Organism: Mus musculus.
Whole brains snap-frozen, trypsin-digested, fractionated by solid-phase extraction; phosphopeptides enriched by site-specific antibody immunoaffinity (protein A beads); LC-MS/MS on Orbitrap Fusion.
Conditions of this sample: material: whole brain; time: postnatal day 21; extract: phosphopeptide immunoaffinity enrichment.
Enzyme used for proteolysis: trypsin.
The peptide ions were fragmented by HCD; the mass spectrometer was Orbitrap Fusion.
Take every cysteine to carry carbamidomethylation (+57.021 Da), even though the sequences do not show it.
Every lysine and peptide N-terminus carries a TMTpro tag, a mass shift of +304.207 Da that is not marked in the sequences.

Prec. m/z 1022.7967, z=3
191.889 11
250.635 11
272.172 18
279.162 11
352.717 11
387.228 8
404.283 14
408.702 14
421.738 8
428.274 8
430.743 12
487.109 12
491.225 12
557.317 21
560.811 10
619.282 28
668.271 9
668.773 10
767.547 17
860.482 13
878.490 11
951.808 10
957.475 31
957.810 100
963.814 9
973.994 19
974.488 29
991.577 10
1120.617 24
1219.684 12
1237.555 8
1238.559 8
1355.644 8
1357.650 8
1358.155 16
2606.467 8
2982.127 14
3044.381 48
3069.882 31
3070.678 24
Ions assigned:
272.17 → y2
279.16 → y4²⁺
404.28 → b1
408.70 → y7²⁺
428.27 → y3
557.32 → y4
668.27 → y12-H3PO4²⁺
668.77 → y12-H3PO4²⁺ isotope
860.48 → b6-H2O
878.49 → b6
991.58 → b7
1120.62 → b8
1219.68 → b9
Candidate: VQTASSIEVGVEEPAS(+79.97)S(+79.97)DSGDERPR - 0.75; VQTASSIEVGVEEPASS(+79.97)DS(+79.97)GDERPR - 0.05; VQTASSIEVGVEEPAS(+79.97)SDS(+79.97)GDERPR - 0.05
Species: Mus musculus